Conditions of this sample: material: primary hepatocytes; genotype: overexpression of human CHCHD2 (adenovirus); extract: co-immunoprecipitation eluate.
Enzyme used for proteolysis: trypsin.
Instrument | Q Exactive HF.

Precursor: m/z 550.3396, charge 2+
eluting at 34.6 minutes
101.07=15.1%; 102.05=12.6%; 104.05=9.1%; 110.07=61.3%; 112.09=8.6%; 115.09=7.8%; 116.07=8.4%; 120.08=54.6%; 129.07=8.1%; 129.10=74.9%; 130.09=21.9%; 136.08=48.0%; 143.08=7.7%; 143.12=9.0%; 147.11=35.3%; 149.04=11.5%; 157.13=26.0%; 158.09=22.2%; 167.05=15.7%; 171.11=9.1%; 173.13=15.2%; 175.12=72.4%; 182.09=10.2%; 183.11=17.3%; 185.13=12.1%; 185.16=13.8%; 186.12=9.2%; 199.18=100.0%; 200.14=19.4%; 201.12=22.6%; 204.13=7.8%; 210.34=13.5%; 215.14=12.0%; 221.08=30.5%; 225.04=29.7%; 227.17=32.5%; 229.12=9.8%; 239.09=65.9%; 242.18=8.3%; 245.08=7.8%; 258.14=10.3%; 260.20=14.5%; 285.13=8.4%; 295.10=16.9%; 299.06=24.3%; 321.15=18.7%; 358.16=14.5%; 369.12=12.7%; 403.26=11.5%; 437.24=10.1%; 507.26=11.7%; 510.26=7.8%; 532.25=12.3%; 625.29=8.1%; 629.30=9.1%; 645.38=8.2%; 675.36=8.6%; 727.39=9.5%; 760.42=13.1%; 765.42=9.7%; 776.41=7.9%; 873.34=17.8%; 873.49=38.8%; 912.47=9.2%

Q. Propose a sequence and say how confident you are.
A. IILDELKQK
Probability: 99%

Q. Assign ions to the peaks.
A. 147.11 -> y1; 403.26 -> y3; 645.38 -> y5; 760.42 -> y6; 227.17 -> b2; 129.10 -> y1-H2O; 130.09 -> y1-NH3; 258.14 -> y2-NH3; 199.18 -> a2; 101.07 -> immonium Q; 102.05 -> immonium E